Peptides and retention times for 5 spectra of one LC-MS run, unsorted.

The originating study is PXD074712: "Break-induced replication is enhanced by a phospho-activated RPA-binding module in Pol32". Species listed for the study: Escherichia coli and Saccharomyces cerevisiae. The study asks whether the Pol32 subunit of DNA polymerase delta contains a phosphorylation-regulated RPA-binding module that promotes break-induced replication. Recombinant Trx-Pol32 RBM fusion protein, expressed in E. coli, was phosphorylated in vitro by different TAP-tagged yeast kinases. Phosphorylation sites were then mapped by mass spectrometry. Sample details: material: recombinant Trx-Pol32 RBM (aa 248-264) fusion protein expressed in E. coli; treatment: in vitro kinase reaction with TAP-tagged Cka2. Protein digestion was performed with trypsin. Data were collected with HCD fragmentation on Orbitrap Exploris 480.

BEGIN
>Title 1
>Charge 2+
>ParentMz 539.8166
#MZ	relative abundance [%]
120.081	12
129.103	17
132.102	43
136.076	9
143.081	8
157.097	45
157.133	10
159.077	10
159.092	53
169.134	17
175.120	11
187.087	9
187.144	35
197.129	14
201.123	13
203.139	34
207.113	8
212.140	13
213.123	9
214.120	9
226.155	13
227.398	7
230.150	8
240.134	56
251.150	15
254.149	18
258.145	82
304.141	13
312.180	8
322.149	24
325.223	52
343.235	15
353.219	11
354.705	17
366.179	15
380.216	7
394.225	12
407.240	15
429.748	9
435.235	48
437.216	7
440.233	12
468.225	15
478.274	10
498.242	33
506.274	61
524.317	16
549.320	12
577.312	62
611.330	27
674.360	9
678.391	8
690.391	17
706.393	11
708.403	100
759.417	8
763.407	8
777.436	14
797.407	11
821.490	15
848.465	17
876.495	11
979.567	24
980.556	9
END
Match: VGTLPSHLAAL (confidence 99%)
Annotated peaks: y(7) at 708.403, b(3) at 258.145, PSHLAA internal at 577.312, PSHLA internal at 506.274, b(3)-H2O at 240.134, LPSH internal at 435.235, b(2) at 157.097, y(1) at 132.102, y(2) at 203.139, y(10) at 979.567, PSH internal at 322.149, a(2) at 129.103, y(7)²⁺ at 354.705, y(7)-H2O at 690.391, y(5) at 524.317, y(8) at 821.490, PSH-H2O internal at 304.141, b(8)-H2O²⁺ at 394.225, b(9) at 876.495, b(4)-H2O at 353.219, b(7)-H2O at 674.360, b(9)-H2O²⁺ at 429.748, a(3) at 230.150
RT: 36.1 min

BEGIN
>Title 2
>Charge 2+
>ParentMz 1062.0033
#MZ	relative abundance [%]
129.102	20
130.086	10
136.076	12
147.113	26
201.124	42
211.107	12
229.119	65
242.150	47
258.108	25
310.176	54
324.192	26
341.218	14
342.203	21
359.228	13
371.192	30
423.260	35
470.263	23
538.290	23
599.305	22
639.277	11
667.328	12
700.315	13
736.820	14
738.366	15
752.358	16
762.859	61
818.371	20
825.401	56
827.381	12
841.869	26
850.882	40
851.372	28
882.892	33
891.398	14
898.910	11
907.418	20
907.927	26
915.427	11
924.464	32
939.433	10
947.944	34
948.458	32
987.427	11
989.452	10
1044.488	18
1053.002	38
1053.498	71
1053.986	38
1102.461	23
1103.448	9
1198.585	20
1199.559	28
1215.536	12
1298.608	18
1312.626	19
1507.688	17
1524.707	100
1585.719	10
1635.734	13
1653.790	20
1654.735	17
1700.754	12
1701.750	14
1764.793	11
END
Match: EVLQEPDNHHVSAEDLYK (confidence 99%)
Annotated peaks: y(13) at 1524.707, parent-NH3²⁺ at 1053.498, b(2) at 229.119, y(13)²⁺ at 762.859, y(7) at 825.401, y(2) at 310.176, LQ internal at 242.150, a(2) at 201.124, b(15)²⁺ at 850.882, parent-H2O²⁺ at 1053.002, y(3) at 423.260, y(16)²⁺ at 947.944, y(15)-NH3²⁺ at 882.892, y(8) at 924.464, LQE internal at 371.192, b(10) at 1199.559, y(1) at 147.113, b(15)-H2O²⁺ at 841.869, b(16)²⁺+i at 907.927, b(3)-H2O at 324.192, QE internal at 258.108, b(4) at 470.263, y(4) at 538.290, b(5) at 599.305, b(3) at 342.203, y(14)-H2O²⁺ at 818.371, y(10) at 1198.585, b(16)²⁺ at 907.418, y(1)-H2O at 129.102, y(11) at 1312.626, b(9)-H2O at 1044.488, b(11) at 1298.608, y(13)-NH3 at 1507.688, y(6) at 738.366, VLQ internal at 341.218, y(15)²⁺ at 891.398, b(15)+i at 1701.750, y(14)-H2O at 1635.734, PDNHHV internal at 700.315, immonium Y at 136.076, y(5) at 667.328, b(2)-H2O at 211.107, b(15) at 1700.754, y(14)²⁺ at 827.381, y(15)-NH3 at 1764.793, b(16)-NH3²⁺ at 898.910, b(14) at 1585.719, y(1)-NH3 at 130.086, y(16)-NH3²⁺ at 939.433
RT: 35.8 min

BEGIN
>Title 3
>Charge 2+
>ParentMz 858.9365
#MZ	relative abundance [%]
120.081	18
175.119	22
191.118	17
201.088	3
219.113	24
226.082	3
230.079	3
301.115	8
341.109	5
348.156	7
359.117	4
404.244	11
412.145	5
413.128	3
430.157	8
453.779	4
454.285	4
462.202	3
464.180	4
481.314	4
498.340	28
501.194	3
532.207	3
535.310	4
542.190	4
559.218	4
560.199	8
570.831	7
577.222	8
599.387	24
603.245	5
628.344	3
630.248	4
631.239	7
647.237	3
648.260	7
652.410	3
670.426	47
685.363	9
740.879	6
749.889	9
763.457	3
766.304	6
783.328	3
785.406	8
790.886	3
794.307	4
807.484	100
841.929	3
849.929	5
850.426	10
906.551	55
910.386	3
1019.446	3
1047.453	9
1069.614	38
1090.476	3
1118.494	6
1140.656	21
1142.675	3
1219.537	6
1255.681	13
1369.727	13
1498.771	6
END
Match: FAENDAYVHATPLIR (confidence 99%)
Annotated peaks: y(7) at 807.484, y(8) at 906.551, y(6) at 670.426, y(9) at 1069.614, y(4) at 498.340, y(5) at 599.387, b(2) at 219.113, y(1) at 175.119, y(10) at 1140.656, immonium F at 120.081, a(2) at 191.118, y(11) at 1255.681, y(12) at 1369.727, y(7)²⁺ at 404.244, parent-NH3²⁺ at 850.426, y(13)²⁺ at 749.889, b(9) at 1047.453, y(12)²⁺ at 685.363, y(14)²⁺ at 785.406, b(5)-NH3 at 560.199, AEND internal at 430.157, b(5) at 577.222, NDA internal at 301.115, b(6) at 648.260, b(3) at 348.156, b(6)-NH3 at 631.239, y(10)²⁺ at 570.831, y(13) at 1498.771, y(13)-H2O²⁺ at 740.879, b(10) at 1118.494, b(11) at 1219.537, END-H2O internal at 341.109, parent-H2O²⁺ at 849.929, b(7)-NH3 at 794.307, END internal at 359.117, y(9)²⁺ at 535.310, NDAY internal at 464.180, y(8)²⁺+i at 454.285, y(8)²⁺ at 453.779, y(4)-NH3 at 481.314, b(6)-H2O at 630.248, b(5)-H2O at 559.218, AE internal at 201.088, ND internal at 230.079, y(6)-H2O at 652.410, y(11)²⁺ at 628.344, b(4) at 462.202, b(8) at 910.386
RT: 34.8 min

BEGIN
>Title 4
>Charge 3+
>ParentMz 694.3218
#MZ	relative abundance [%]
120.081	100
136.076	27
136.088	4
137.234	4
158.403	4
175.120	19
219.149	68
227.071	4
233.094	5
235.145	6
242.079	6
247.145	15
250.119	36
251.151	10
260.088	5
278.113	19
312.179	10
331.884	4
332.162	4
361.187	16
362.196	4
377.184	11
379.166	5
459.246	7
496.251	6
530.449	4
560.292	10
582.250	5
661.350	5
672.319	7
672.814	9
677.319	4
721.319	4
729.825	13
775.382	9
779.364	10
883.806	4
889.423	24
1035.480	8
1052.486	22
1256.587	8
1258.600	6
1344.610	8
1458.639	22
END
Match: FVDYVNSGFYNNTTFHR (confidence 99%)
Annotated peaks: immonium F at 120.081, a(2) at 219.149, YN-CO internal at 250.119, immonium Y at 136.076, y(7) at 889.423, y(8) at 1052.486, y(1) at 175.120, YN internal at 278.113, b(2) at 247.145, YVN internal at 377.184, y(4) at 560.292, y(2) at 312.179, y(6) at 775.382, y(10) at 1256.587, y(8)-NH3 at 1035.480, y(3) at 459.246, y(11)²⁺ at 672.319, y(5) at 661.350, b(6)-NH3 at 721.319
RT: 37.7 min

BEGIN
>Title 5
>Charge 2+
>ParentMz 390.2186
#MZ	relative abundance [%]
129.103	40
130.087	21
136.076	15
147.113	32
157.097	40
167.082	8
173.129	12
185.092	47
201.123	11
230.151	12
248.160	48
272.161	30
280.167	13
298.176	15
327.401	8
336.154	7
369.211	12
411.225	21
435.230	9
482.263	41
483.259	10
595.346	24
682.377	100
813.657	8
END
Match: PSIAYTK (confidence 99%)
Annotated peaks: y(6) at 682.377, y(2) at 248.160, b(2) at 185.092, y(4) at 482.263, a(2) at 157.097, y(1)-H2O at 129.103, y(1) at 147.113, SIA internal at 272.161, y(5) at 595.346, y(1)-NH3 at 130.087, y(3) at 411.225, immonium Y at 136.076, b(3) at 298.176, b(3)-H2O at 280.167, b(4) at 369.211, SI-CO internal at 173.129, y(2)-H2O at 230.151, SI internal at 201.123, b(2)-H2O at 167.082, AYT internal at 336.154
RT: 18.7 min